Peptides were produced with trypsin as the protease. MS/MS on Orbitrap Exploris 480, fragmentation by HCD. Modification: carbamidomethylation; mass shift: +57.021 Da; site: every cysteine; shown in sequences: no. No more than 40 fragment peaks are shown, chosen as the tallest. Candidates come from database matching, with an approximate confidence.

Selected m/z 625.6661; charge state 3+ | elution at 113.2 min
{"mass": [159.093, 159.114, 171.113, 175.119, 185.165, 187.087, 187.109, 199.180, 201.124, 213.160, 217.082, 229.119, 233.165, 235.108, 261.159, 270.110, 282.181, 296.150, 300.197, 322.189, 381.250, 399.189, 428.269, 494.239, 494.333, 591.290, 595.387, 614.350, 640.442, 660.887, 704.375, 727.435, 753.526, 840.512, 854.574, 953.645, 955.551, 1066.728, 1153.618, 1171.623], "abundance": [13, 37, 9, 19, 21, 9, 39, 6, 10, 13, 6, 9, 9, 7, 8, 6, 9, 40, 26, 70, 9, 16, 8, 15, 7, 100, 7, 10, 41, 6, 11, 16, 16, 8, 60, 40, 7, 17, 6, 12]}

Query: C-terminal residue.
Arginine, written R.

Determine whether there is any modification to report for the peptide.
No, none.

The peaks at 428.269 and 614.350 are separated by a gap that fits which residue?
Observed 186.081, residue mass 186.079, matched to tryptophan (W).

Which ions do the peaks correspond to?
175.119 y1 +R | 322.189 y2 +F | 494.239 y4 +GD | 591.290 y5 +P | 296.150 y5++ | 704.375 y6 +L | 428.269 b3 +KWL | 614.350 b4 +W | 727.435 b5 +L | 840.512 b6 +L | 955.551 b7 +D | 1171.623 b9 +SE | 1153.618 b9-H2O | 201.124 internal LD-CO | 217.082 internal SE | 229.119 internal LD | 270.110 internal PGD | 159.093 imm. W

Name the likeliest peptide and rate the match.
KWLWLLDSELPGDFR (0.99)

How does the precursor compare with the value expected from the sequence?
Referenced to the computed m/z of 625.6648, the error is +2.0 ppm.

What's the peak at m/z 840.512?
Peak m/z 840.512 -> b6: the first 6 residues (KWLWLL), charge 1+.

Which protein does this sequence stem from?
Nesprin-1 (A0A8R2LZE5), residues 524 to 538; number of other genes with the same peptide: 8.